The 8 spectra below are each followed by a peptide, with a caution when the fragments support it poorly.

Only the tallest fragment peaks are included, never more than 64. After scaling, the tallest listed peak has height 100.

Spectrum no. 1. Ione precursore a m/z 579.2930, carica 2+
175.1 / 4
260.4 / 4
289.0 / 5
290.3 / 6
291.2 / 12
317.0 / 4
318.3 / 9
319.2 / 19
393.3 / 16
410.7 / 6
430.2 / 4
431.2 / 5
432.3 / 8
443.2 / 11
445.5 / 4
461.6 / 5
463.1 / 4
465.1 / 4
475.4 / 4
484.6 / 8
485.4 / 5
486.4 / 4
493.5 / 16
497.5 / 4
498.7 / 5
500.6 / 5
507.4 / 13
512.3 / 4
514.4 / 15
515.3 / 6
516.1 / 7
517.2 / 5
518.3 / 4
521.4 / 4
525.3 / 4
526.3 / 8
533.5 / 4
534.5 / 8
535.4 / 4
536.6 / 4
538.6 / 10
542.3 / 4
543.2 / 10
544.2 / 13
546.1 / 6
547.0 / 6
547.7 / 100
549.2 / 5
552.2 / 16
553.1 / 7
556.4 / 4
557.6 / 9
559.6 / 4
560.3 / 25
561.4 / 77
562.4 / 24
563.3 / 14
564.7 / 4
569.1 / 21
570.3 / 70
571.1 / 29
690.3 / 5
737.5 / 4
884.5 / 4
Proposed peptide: ATTH(cam)EIM(ox)GPK
Match confidence: 0.45
Identified fragments:
561.4	y5
570.3	p-18(2+)
562.4	y5 M+1
493.5	y8(2+)
544.2	y5-17 or y9(2+)
431.2	y4-17
690.3	y6
884.5	y7
430.2	y4-18

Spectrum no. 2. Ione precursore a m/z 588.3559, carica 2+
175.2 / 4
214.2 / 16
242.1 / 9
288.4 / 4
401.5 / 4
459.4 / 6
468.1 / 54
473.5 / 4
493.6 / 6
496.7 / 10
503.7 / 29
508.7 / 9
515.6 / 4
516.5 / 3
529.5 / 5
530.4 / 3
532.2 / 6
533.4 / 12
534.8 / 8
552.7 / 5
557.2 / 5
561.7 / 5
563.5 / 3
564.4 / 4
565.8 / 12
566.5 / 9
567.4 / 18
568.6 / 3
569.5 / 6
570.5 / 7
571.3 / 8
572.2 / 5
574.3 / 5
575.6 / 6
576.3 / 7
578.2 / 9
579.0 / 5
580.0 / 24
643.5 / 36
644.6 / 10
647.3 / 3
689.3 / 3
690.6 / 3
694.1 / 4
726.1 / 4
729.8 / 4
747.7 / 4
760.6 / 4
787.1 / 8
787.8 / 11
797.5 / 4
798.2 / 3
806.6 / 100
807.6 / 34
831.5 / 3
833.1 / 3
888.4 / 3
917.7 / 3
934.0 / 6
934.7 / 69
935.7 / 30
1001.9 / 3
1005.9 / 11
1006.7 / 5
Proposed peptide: (cam)-LAKYNQILR
Match confidence: 0.80
Identified fragments:
806.6	y6
934.7	y7
468.1	y7(2+)
643.5	y5
807.6	y6 M+1
935.7	y7 M+1
503.7	y8(2+)
214.2	a2
533.4	b4
1005.9	y8
644.6	y5 M+1
242.1	b2
1006.7	y8 M+1
529.5	y4
288.4	y2
401.5	y3
175.2	y1
1001.9	b8
917.7	y7-17

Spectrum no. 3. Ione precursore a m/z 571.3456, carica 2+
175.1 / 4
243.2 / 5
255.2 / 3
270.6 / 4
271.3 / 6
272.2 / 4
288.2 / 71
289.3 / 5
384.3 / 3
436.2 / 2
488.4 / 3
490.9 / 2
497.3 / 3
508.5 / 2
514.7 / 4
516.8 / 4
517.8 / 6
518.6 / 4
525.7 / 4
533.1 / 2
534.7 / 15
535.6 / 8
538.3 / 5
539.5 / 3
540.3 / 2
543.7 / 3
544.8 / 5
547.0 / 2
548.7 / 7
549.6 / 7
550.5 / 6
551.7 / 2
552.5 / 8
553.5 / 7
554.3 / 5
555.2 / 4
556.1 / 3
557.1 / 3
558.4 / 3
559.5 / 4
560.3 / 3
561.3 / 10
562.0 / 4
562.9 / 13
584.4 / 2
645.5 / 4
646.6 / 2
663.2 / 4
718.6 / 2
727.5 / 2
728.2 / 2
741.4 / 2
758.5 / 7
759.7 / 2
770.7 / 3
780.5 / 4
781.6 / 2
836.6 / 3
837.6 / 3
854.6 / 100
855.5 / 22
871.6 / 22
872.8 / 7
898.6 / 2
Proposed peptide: (cam)-NVLINKDIR
Match confidence: 0.60
Identified fragments:
854.6	b7
288.2	y2
855.5	b7 M+1
871.6	y7
758.5	y6
872.8	y7 M+1
243.2	a2
645.5	y5
175.1	y1
836.6	b7-18
384.3	b3
759.7	y6 M+1
646.6	y5 M+1

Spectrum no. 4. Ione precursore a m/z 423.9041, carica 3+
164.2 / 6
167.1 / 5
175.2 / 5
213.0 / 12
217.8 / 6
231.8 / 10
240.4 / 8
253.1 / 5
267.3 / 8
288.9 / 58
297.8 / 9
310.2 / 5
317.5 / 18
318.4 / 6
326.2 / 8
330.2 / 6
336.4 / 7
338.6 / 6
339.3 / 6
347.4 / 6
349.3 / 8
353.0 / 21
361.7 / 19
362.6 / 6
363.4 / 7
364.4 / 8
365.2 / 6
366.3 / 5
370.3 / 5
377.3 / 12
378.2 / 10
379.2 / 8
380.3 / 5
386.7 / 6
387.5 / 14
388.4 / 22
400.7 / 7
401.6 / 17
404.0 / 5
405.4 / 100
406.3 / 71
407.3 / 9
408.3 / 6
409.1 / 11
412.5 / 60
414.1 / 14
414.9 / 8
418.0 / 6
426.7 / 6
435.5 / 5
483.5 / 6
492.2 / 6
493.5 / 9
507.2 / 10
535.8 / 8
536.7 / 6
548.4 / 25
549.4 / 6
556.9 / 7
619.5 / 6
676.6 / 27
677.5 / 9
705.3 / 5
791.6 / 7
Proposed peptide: QRH(cam)DGAFLIR
Match confidence: 0.65
Other candidates: (cam)-QRHDGAFLIR (prob. 0.20)
Identified fragments under the best match:
676.6	y6
548.4	y4 or b9(2+)
353.0	b6-18(2+)
361.7	b6(2+)
317.5	b5-18(2+)
401.6	y3
387.5	y7-18(2+)
297.8	b4(2+)
677.5	y6 M+1
493.5	y8(2+)
240.4	b3(2+)
267.3	b2-18
791.6	y7
619.5	y5
435.5	b7(2+)
175.2	y1

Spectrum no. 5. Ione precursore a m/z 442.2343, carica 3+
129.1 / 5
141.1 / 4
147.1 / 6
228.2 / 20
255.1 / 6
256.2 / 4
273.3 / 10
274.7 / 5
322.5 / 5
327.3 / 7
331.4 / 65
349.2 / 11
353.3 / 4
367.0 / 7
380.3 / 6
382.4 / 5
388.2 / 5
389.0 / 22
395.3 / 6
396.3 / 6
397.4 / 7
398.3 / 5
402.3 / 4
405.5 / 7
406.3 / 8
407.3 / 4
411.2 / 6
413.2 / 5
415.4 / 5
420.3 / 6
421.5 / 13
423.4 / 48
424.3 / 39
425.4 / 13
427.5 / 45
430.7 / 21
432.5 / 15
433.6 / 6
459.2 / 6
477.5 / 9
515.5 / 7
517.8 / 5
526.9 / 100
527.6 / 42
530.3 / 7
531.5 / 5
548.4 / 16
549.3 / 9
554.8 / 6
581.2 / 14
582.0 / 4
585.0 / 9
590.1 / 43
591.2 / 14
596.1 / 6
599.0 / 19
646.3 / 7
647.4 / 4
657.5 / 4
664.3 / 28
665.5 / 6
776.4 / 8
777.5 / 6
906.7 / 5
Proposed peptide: (cam)-SKFEDLAKSDK
Match confidence: 0.85
Molecular formula: C57H93N15O21
Theoretical neutral mass: 1323.6670 Da
Precursor mass error: +10.6 ppm
Order not fixed by the main ion series: S1-K2, A7-K8, S9-D10
Identified fragments:
526.9	y9(2+)
331.4	y6(2+)
590.1	b10(2+)
664.3	b5
389.0	y7(2+)
548.4	y5
349.2	y3
273.3	b2
776.4	y7
530.3	y5-18
646.3	b5-18
665.5	b5 M+1
147.1	y1
420.3	b3
402.3	b3-18

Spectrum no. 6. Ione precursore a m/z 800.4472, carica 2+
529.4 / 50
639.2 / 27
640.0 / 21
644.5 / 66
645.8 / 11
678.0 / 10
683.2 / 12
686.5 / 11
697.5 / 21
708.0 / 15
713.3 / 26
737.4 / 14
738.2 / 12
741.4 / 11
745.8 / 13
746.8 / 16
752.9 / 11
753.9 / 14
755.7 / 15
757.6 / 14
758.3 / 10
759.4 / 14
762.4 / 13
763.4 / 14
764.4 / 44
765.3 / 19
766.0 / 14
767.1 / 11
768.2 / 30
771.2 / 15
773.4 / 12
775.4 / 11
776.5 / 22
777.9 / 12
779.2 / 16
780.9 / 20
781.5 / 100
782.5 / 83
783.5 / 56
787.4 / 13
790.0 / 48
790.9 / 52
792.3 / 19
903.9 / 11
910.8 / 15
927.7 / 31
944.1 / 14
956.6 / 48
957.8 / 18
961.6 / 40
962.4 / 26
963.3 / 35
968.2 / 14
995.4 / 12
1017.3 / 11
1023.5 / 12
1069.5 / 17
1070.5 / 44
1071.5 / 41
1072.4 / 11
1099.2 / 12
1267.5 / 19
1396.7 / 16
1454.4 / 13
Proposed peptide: DLAILLGM(ox)LDPVE(cam)K
Match confidence: 0.35
Other candidates: DLAILLGM(ox)LDPVEK(cam) (prob. 0.05)
Identified fragments under the best match:
644.5	y5
790.9	p-18(2+)
529.4	y4
956.6	b9
961.6	y8
962.4	y8 M+1
957.8	b9 M+1
757.6	y6
686.5	y12(2+)

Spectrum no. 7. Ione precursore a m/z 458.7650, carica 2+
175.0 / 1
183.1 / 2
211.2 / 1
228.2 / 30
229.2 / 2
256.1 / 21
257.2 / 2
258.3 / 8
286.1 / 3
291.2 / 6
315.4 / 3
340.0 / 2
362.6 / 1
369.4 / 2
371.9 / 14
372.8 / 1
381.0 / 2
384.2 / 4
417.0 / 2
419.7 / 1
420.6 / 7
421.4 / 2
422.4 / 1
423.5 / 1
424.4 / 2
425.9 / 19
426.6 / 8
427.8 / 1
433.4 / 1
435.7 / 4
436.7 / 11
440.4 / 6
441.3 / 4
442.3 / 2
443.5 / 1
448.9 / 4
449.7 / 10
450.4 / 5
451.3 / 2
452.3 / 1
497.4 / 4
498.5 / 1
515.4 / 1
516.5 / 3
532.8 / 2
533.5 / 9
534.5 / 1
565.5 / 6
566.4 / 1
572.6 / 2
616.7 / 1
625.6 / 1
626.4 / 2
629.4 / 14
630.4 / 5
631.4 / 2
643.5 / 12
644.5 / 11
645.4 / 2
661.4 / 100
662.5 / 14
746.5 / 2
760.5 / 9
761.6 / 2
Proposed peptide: (cam)-VVQLEGSK
Match confidence: 0.85
Molecular formula: C39H69N11O14
Theoretical neutral mass: 915.5025 Da
Precursor mass error: +14.1 ppm
Order not fixed by the main ion series: G6-K8
Identified fragments:
661.4	y6
228.2	a2
256.1	b2
371.9	y7-18(2+)
662.5	y6 M+1
449.7	p-18(2+)
533.5	y5
760.5	y7
291.2	y3
384.2	b3
497.4	b4
626.4	b5
761.6	y7 M+1
534.5	y5 M+1
498.5	b4 M+1

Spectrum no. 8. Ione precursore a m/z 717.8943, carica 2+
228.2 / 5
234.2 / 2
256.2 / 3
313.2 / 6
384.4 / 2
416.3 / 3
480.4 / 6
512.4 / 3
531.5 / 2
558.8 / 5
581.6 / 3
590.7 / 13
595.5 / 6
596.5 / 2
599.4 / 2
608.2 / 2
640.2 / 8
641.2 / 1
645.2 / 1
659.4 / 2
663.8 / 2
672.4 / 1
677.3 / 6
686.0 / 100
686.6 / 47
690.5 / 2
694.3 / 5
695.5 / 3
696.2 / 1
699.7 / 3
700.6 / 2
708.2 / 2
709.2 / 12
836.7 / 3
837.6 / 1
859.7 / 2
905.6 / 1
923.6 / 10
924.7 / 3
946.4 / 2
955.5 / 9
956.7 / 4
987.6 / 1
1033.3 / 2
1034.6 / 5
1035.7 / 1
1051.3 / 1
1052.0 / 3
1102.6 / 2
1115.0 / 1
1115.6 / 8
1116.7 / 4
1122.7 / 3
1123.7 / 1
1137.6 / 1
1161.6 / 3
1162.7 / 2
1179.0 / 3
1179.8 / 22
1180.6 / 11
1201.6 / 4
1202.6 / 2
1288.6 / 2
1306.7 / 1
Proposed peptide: (cam)-VVGAQSLKDM(ox)VSK
Match confidence: 0.85
Molecular formula: C60H107N17O21S
Theoretical neutral mass: 1433.7548 Da
Precursor mass error: +13.4 ppm
Order not fixed by the main ion series: L7-K8, M10-V11, S12-K13
Identified fragments:
1179.8	y11
590.7	y11(2+)
709.2	p-18(2+)
1180.6	y11 M+1
923.6	y8
955.5	b9
640.2	y12(2+)
595.5	y5
480.4	y4
313.2	b3
228.2	a2
1034.6	y9-17
694.3	b7-18
1201.6	b11
836.7	y7
924.7	y8 M+1
256.2	b2
1122.7	y10
1161.6	y11-18
512.4	b5
384.4	b4
599.4	b6
596.5	y5 M+1
1202.6	b11 M+1
1123.7	y10 M+1
1035.7	y9-17 M+1
837.6	y7 M+1

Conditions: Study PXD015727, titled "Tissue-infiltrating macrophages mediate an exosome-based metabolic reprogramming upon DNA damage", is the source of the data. Derived from Mus musculus. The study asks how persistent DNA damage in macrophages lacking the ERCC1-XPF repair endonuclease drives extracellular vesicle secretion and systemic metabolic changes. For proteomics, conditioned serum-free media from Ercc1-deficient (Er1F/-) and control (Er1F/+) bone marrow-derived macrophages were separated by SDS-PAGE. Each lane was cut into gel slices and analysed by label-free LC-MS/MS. The proteins underwent trypsin digestion. Which instrument? LTQ Orbitrap. Low-resolution MS/MS; allow 0.5 m/z on fragment masses.